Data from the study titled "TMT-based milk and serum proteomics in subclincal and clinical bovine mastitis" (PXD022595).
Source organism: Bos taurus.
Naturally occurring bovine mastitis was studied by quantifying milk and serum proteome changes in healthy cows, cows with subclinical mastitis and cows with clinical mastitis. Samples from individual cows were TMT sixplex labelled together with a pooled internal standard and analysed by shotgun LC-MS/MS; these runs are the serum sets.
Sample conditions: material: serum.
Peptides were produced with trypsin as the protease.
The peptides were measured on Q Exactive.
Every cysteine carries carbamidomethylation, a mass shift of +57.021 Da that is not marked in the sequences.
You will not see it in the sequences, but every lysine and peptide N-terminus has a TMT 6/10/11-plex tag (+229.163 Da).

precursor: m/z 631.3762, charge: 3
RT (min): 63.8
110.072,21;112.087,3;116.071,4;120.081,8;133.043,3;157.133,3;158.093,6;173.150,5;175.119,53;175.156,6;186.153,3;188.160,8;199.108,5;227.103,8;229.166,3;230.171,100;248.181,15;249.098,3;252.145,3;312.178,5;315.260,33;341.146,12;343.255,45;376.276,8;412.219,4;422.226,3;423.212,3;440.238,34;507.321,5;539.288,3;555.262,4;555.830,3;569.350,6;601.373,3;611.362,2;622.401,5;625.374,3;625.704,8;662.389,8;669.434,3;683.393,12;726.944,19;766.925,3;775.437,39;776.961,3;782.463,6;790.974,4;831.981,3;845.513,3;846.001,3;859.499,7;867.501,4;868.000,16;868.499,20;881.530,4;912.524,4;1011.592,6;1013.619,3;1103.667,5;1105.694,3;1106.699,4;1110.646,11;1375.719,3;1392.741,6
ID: LPENVVVKDQHR, probability 99%
Modifications: only the fixed ones
Formula: C78[13C]8H144N22[15N]2O23
Monoisotopic mass: 1891.1045 Da
Error: +1.2 ppm
Matched intensity: 72%
Stretches of unproven order: P2-E3
Fragment matches:
m/z 110.07: Imm-H
m/z 112.09: Imm-R-NH3
m/z 158.09: y1-NH3
m/z 175.12: y1
m/z 199.11: internal PE-CO
m/z 227.10: internal PE
m/z 230.17: cleaved tag
m/z 312.18: y2
m/z 315.26: a1
m/z 341.15: internal PEN
m/z 343.26: b1
m/z 422.23: y3-H2O
m/z 423.21: y3-NH3
m/z 440.24: y3
m/z 555.26: y4
m/z 555.83: y7++
m/z 569.35: b3
m/z 625.37: precursor-H2O+++
m/z 625.70: precursor-NH3+++
m/z 662.39: y9++
m/z 669.43: b8++
m/z 683.39: b4
m/z 726.94: b9++
m/z 766.93: y11-NH3++
m/z 775.44: y11++
m/z 782.46: b5
m/z 790.97: b10++
m/z 859.50: b11++
m/z 881.53: b6
m/z 912.52: y5
m/z 1011.59: y6